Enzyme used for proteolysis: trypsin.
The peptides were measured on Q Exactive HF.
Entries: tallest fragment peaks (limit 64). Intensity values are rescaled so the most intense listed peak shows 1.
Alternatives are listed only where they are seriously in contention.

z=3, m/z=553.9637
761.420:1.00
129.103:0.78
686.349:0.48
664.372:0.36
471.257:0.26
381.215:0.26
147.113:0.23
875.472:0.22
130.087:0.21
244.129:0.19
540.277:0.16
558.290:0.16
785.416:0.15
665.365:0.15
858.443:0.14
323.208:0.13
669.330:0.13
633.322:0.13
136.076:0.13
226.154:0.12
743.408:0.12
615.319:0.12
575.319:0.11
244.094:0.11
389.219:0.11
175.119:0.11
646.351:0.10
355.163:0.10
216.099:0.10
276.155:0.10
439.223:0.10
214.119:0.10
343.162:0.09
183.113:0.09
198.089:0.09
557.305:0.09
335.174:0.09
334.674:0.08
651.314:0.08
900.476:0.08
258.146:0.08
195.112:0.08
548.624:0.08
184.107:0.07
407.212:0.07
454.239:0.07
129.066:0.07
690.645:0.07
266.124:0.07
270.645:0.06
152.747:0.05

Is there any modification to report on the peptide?
Modifications to report: none.

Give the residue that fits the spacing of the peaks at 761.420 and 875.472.
The residue mass of asparagine (N) is 114.043, which matches the gap of 114.052.

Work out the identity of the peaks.
147.11 y1 | 276.16 y2 | 439.22 y3 | 664.37 y5 | 761.42 y6 | 381.22 y6++ | 875.47 y7 | 244.13 b2 | 471.26 b4 | 558.29 b5 | 686.35 b6 | 785.42 b7 | 129.10 y1-H2O | 130.09 y1-NH3 | 258.15 y2-H2O | 646.35 y5-H2O | 743.41 y6-H2O | 858.44 y7-NH3 | 355.16 b3-NH3 | 540.28 b5-H2O | 270.65 b5-H2O++ | 334.67 b6-H2O++ | 195.11 internal PP | 198.09 internal SQ-H2O | 214.12 internal VN | 216.10 internal SQ | 226.15 internal PK | 244.09 internal DQ | 323.21 internal PPK | 343.16 internal DQV | 389.22 internal PKY | 615.32 internal PPKYE | 136.08 Imm-Y

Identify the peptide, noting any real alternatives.
#1 KDQVSQVNPPKYEK [confident]

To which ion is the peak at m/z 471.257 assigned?
The peak at m/z 471.257 is the ion b4, which here means the first 4 residues (KDQV), charge 1+.

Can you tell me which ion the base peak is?
m/z 761.420 is y6: the last 6 residues (PPKYEK), charge 1+.

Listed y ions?
y1, y2, y3, y5, y6 and y7.